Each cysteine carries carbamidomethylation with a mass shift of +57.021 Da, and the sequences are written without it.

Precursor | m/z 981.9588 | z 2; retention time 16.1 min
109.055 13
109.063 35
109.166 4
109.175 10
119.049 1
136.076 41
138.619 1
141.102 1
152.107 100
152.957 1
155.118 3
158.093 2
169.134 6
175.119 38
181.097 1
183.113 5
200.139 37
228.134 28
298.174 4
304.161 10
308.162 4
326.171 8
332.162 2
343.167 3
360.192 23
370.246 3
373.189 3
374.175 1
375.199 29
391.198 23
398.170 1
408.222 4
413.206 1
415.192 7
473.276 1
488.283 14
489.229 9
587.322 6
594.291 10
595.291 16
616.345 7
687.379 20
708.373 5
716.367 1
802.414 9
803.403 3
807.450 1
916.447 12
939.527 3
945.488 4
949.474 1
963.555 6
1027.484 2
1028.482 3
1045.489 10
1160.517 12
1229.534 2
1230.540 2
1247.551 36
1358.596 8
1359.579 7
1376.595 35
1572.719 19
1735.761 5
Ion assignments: 175.119 = y1 +R, 304.161 = y2 +E, 375.199 = y3 +A, 488.283 = y4 +I, 616.345 = y5 +Q, 687.379 = y6 +A, 802.414 = y7 +D, 916.447 = y8 +N, 1045.489 = y9 +E, 1160.517 = y10 +D, 1247.551 = y11 +S, 1376.595 = y12 +E, 1572.719 = y13 +K[Crotonyl], 1735.761 = y14 +Y, 228.134 = b2 +NL, 391.198 = b3 +Y, 587.322 = b4 +K[Crotonyl], 716.367 = b5 +E, 803.403 = b6 +S, 158.093 = y1-NH3, 1027.484 = y9-H2O, 1229.534 = y11-H2O, 1358.596 = y12-H2O, 1359.579 = y12-NH3, 373.189 = b3-H2O, 374.175 = b3-NH3, 200.139 = a2, 298.174 = int(K[Crotonyl]E-CO), 308.162 = int(K[Crotonyl]E-H2O), 326.171 = int(K[Crotonyl]E), 360.192 = int(YK[Crotonyl]), 413.206 = int(K[Crotonyl]ES), 473.276 = int(LYK[Crotonyl]), 136.076 = Imm-Y, 1028.482 = y9-H2O iso1, 1230.540 = y11-H2O iso1
Leading candidate: NLYK[Crotonyl]ESDENDAQIAER (99%)
Mods: crotonylation on K4
Calculated monoisotopic mass: 1961.8967 Da
Precursor error: +3.3 ppm
Explained intensity: 65%
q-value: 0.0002
From protein: 1-deoxyxylulose-5-phosphate synthase YajO (yajO, P77735)
Taxon: Escherichia coli

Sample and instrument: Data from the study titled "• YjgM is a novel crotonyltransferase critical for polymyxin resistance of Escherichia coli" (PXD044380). Organism: Escherichia coli. The study asks whether lysine crotonylation occurs in Escherichia coli and how the crotonyltransferase YjgM affects polymyxin resistance through crotonylation of PmrA. Crotonylated peptides were enriched from whole-cell protein digests and analysed by LC-MS/MS. Only one wild-type run is deposited here. Recorded for this sample: material: whole-cell protein; genotype: wild type; extract: crotonyl-lysine peptide enrichment. Protease used: trypsin. The mass spectrometer used was Q Exactive, with HCD as the fragmentation method.